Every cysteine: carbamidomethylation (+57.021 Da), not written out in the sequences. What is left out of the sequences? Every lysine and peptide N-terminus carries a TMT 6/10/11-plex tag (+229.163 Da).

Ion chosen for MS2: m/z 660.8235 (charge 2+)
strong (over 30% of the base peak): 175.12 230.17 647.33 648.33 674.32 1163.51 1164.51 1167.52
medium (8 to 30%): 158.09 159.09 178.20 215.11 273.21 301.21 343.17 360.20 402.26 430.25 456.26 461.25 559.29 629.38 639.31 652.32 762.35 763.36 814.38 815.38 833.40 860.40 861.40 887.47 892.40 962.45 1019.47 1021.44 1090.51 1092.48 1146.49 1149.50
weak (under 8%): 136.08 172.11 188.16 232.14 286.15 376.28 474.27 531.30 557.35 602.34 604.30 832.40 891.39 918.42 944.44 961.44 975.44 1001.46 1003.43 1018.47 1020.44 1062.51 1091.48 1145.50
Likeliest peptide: AEEDWTGAGR (0.99)
Modified residues: only the fixed ones
Theoretical neutral mass: 1319.6309 Da
Mass error: +1.2 ppm
Explained intensity: 39%
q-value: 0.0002
Measured neutral mass: 1319.632 Da
Labelled peaks: {"y1-NH3": 158.09, "immonium W": 159.09, "y1": 175.12, "y2-NH3": 215.11, "cleaved tag": 230.17, "y2": 232.14, "a1": 273.21, "y3-NH3": 286.15, "b1": 301.21, "y4-NH3": 343.17, "y4": 360.20, "a2": 402.26, "b2": 430.25, "y5": 461.25, "a3": 531.30, "b3": 559.29, "y6": 647.33, "b4": 674.32, "y7": 762.35, "b5": 860.40, "y8": 891.39, "b6": 961.44, "b7": 1018.47, "y9": 1020.44}

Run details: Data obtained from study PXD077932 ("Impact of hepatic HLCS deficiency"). The sample material stems from Mus musculus. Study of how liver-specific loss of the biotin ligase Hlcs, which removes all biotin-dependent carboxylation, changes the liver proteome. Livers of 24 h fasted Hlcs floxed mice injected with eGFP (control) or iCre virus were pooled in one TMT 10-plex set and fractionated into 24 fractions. Recorded for this sample: run type: fraction series; material: liver; genotype: Hlcs floxed; time: 24 h fasted; tmt mix: eGFP-injected control and iCre-injected Hlcs liver knockout; fraction: 5. Proteins were cut into peptides with trypsin. Instrument = Orbitrap Fusion Lumos; fragmentation = HCD.